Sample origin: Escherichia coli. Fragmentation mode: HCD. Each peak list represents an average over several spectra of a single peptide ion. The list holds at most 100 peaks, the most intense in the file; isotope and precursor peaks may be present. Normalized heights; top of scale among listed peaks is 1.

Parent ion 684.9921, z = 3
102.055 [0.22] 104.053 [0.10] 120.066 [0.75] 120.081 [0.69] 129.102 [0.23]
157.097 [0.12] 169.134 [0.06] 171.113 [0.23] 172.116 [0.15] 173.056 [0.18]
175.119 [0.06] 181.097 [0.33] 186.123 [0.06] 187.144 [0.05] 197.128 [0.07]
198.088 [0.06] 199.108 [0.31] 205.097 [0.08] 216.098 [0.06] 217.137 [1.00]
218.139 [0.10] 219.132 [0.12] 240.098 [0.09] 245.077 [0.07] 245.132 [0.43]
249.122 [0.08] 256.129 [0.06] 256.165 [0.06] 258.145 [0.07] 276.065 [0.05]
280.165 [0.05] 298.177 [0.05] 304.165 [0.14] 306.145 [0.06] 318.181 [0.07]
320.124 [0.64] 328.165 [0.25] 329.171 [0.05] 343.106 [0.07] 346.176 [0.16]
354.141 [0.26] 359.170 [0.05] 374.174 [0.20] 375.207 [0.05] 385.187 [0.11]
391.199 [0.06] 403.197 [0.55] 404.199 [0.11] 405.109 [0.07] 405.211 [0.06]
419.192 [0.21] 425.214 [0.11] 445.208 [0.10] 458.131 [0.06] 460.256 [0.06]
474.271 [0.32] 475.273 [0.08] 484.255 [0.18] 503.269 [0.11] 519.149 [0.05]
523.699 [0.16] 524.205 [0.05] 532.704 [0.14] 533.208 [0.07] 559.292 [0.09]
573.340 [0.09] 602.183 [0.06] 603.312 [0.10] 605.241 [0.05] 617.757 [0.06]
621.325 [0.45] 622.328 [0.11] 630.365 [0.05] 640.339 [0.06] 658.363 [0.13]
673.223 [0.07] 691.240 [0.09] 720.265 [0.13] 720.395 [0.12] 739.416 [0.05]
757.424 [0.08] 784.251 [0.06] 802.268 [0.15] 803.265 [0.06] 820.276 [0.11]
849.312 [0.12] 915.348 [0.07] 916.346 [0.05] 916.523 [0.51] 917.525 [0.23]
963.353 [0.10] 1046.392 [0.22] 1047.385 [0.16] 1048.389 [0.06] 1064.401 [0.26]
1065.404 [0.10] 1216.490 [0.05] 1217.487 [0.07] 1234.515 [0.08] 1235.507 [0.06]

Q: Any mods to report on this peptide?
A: Yes; carbamidomethylation on C5.

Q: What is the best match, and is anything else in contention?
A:
- MIEAC[+57.0215]DENTIGVVPTFGVT (prob. 99%)

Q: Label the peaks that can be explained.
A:
217.137: a2
120.066: y1
120.081: imm(F)
403.197: internal-PTFG
621.325: y6
245.132: b2
181.097: internal-PT-H2O
199.108: internal-PT
1064.401: b9
129.102: internal-GV-CO
171.113: internal-IG
1046.392: b9-H2O
102.055: y1-H2O
374.174: b3
1047.385: b9-H2O 13C
346.176: a3
304.165: internal-FGV
720.265: b6
720.395: y7
157.097: internal-GV
219.132: y2
849.312: b7
404.199: internal-PTFG 13C
622.328: y6 13C
603.312: y6-H2O
1065.404: b9 13C
445.208: b4
104.053: imm(M)
963.353: b8
218.139: a2 13C
1234.515: b11
249.122: internal-TF
205.097: internal-FG
245.077: internal-DE
258.145: y3-H2O
405.109: internal-C[+57.0215]DE
197.128: internal-VP
1217.487: b11-NH3
216.098: internal-NT
405.211: y4-H2O
169.134: internal-VP-CO
306.145: internal-TFG
256.165: internal-GVV
1048.389: b9-H2O 13C2
1235.507: b11 13C
198.088: internal-NT-H2O
298.177: internal-VPT
276.065: internal-C[+57.0215]D
605.241: b5
1216.490: b11-H2O
280.165: internal-VPT-H2O
519.149: internal-C[+57.0215]DEN

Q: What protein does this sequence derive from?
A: Glutamate decarboxylase alpha (gadA, P69908), residues 194 to 212 (not unique: other genes encoding it, 1).